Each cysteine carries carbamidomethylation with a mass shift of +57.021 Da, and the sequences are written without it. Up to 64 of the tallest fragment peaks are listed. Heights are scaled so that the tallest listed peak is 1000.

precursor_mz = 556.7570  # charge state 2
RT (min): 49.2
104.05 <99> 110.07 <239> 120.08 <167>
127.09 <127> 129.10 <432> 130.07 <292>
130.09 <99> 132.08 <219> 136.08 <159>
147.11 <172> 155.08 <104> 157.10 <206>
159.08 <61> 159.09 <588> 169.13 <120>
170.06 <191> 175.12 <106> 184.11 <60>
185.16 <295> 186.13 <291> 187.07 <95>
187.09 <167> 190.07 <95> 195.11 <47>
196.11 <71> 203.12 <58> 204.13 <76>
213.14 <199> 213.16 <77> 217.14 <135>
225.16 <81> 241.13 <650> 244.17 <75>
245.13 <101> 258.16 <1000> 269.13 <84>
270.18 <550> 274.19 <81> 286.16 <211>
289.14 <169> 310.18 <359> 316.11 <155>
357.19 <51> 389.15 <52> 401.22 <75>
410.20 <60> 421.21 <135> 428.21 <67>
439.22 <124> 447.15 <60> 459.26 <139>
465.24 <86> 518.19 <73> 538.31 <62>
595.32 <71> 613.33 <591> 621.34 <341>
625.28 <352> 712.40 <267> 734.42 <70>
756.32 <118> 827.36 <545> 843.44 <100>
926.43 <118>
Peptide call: WVAMGEEYK
How sure: 0.99
Mass error: -1.2 ppm
Bonds covered: 7 of 8
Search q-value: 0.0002
Observed mass: 1111.499 Da
Labelled peaks: 147.11 y1, 310.18 y2, 439.22 y3, 625.28 y5, 756.32 y6, 827.36 y7, 926.43 y8, 286.16 b2, 357.19 b3, 129.10 y1-H2O, 130.09 y1-NH3, 421.21 y3-H2O, 258.16 a2, 316.11 GEE internal, 389.15 AMGE internal, 447.15 MGEE internal, 104.05 immonium M, 136.08 immonium Y, 159.09 immonium W

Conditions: The digest was prepared with trypsin. The measurements used Q Exactive HF as the mass spectrometer and HCD for fragmentation.